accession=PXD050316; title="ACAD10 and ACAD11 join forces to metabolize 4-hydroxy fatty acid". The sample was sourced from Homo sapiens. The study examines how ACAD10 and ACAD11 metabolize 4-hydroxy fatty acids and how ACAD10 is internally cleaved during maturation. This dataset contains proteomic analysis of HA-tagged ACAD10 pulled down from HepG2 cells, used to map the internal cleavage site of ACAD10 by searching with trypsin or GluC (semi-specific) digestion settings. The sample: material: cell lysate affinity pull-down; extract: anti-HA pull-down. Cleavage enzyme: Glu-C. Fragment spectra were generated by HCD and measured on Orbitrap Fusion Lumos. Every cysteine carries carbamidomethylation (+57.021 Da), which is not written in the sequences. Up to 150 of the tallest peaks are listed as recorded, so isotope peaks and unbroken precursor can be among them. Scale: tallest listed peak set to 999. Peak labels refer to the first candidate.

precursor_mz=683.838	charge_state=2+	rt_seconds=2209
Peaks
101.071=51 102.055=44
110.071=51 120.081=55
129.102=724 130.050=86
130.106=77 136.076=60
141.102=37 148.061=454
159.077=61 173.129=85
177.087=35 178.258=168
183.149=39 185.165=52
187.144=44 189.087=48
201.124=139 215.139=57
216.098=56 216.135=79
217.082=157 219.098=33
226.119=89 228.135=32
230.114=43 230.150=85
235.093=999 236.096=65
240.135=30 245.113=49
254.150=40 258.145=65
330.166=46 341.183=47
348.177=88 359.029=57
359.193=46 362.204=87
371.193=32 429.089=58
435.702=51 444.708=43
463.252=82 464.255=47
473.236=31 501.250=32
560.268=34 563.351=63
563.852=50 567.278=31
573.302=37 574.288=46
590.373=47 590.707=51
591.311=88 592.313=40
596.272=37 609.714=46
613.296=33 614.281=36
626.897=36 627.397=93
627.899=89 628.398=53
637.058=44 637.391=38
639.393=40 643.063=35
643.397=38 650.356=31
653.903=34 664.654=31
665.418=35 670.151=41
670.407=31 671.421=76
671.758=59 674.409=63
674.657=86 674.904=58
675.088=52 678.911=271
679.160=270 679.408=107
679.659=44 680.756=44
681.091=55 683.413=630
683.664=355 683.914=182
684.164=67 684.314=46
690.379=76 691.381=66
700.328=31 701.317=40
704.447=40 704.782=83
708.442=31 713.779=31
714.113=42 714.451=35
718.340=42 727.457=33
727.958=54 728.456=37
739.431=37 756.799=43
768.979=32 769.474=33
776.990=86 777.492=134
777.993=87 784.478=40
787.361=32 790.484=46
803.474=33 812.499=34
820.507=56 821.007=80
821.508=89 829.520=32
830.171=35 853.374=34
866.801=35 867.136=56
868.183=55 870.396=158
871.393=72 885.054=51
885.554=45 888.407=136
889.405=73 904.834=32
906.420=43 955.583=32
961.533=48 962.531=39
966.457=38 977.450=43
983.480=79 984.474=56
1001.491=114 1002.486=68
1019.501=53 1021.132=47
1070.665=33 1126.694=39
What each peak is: 102.055 = E immonium | 130.050 = y1-H2O | 148.061 = y1 | 217.082 = y2-H2O | 230.150 = a3 | 235.093 = y2 | 236.096 = y2+i | 240.135 = b3-H2O | 258.145 = b3 | 330.166 = y3-H2O | 341.183 = b4-H2O | 348.177 = y3 | 359.193 = b4 | 473.236 = b5 | 560.268 = b6 | 613.296 = b7-H2O | 614.281 = b7-NH3 | 700.328 = b8-H2O | 701.317 = b8-NH3 | 718.340 = b8 | 787.361 = b9-H2O | 888.407 = b10-H2O | 889.405 = b10-H2O+i | 906.420 = b10 | 1001.491 = b11-H2O | 1002.486 = b11-H2O+i | 1019.501 = b11
Sequences that fit:
#1 SGITNSASSTLLSE (99%)
PTMs: none
Chemical formula: C55H95N15O25
Matched intensity: 25%
Precursor neutral mass: 1365.661 Da